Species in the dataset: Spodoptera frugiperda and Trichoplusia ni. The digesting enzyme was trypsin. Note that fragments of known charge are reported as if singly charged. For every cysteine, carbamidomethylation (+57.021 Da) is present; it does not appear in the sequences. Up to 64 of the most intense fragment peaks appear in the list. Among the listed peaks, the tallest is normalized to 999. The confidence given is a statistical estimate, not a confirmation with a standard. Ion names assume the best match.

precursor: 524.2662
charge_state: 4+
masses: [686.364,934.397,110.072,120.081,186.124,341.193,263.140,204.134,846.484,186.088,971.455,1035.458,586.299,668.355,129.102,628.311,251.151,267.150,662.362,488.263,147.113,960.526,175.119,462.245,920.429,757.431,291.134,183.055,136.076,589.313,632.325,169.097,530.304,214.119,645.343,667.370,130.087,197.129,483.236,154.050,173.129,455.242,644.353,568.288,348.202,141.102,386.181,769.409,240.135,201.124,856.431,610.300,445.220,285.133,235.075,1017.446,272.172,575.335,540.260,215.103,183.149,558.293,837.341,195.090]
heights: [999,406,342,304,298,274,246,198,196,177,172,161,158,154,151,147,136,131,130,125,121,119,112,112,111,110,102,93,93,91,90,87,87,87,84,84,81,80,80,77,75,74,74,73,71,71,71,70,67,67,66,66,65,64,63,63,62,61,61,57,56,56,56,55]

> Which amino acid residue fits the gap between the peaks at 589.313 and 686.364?
It works out to 97.051, which fits proline (P) (residue mass 97.053).

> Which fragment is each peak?
147.113 = y(1)+ +K; 204.134 = y(2)+ +G; 341.193 = y(3)+ +H; 488.263 = y(4)+ +F; 589.313 = y(5)+ +T; 686.364 = y(6)+ +P; 920.429 = y(8)+ +SM[+15.9949]; 1035.458 = y(9)+ +D; 462.245 = b(4)+; 575.335 = b(5)+ +L; 662.362 = b(6)+ +S; 846.484 = b(8)+ +LA; 960.526 = b(9)+ +N; 530.304 = b(10)++ +V; 129.102 = y(1)-H2O+; 130.087 = y(1)-NH3+; 186.124 = y(2)-H2O+; 668.355 = y(6)-H2O+; 856.431 = y(8)-CH4SO+; 971.455 = y(9)-CH4SO+; 1017.446 = y(9)-H2O+; 445.220 = b(4)-NH3+; 644.353 = b(6)-H2O+; 645.343 = b(6)-NH3+; 757.431 = b(7)-H2O+; 173.129 = int. LS-CO; 186.088 = int. AN; 201.124 = int. LS; 214.119 = int. NV; 215.103 = int. VD; 235.075 = int. SM[+15.9949]; 251.151 = int. LH; 285.133 = int. FH; 348.202 = int. PLH; 386.181 = int. TFH; 483.236 = int. PTFH; 540.260 = int. PTFHG; 110.072 = H immonium; 120.081 = F immonium

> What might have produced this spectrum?
#1 NPLHLSLANVDSM[+15.9949]PTFHGK [99%]